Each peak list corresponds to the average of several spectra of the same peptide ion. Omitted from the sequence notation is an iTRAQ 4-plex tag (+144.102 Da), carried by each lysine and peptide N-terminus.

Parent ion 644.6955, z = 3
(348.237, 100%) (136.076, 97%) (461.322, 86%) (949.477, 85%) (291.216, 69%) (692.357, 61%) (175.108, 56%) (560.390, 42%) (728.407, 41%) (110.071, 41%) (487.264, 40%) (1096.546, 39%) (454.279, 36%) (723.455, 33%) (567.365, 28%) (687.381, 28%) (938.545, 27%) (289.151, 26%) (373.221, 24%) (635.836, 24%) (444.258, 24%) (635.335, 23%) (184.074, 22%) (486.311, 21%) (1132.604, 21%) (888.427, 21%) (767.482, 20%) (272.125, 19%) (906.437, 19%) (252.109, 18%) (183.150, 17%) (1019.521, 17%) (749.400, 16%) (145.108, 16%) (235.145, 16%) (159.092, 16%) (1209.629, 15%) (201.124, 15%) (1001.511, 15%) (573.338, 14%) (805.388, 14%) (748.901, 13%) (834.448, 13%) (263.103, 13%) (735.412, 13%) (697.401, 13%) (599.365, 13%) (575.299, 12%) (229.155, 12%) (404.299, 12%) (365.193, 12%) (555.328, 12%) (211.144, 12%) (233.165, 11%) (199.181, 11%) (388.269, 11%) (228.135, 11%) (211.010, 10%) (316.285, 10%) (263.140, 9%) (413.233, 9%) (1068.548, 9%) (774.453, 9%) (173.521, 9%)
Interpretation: IDISNFDFLYVIGK
Certainty: 99%
Runners-up: none
PTMs: only the fixed ones
Intensity explained: 45%
Backbone bonds with an ion: 11 of 13
Fragment assignments:
  136.076 Y immonium
  145.108 tag ion
  201.124 int. IS
  235.145 int. YV-CO
  263.103 int. FD
  263.140 int. YV
  291.216 y1
  348.237 y2
  373.221 b2
  461.322 y3
  555.328 b4-H2O
  560.390 y4
  573.338 b4
  687.381 b5
  723.455 y5
  834.448 b6
  949.477 b7
  1068.548 a8
  1096.546 b8
  1209.629 b9

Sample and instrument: This sample is of Plasmodium falciparum origin. The spectra were recorded with HCD fragmentation.